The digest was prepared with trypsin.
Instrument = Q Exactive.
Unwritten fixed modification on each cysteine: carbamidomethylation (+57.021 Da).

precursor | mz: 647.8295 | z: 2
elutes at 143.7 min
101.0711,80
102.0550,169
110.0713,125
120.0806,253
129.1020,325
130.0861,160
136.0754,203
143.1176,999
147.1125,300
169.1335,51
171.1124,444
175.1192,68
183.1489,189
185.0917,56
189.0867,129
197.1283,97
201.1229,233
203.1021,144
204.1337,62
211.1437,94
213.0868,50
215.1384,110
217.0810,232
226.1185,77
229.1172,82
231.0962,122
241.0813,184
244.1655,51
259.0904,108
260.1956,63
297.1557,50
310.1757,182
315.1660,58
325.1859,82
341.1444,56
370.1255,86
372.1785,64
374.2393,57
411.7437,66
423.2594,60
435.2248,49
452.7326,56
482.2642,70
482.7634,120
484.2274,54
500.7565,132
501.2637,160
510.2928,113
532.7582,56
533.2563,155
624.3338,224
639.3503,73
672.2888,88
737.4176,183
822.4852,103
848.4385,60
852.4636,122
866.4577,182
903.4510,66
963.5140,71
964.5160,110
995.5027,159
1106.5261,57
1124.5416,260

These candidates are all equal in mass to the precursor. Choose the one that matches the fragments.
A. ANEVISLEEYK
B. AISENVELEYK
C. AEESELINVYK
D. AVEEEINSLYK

Which one? D, AVEEEINSLYK.

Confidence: 0.99
Peak labels:
143.1176 a2
171.1124 b2
129.1020 y1-H2O
147.1125 y1
1124.5416 y9
201.1229 internal SL
624.3338 y5
136.0754 Imm-Y
241.0813 internal EE-H2O
737.4176 y6
866.4577 y7
310.1757 y2
102.0550 Imm-E
130.0861 y1-NH3
995.5027 y8
231.0962 internal EE-CO
510.2928 y4
259.0904 internal EE
229.1172 internal VE
372.1785 internal EEI
423.2594 y3
315.1660 internal INS
1106.5261 y9-H2O
297.1557 internal INS-H2O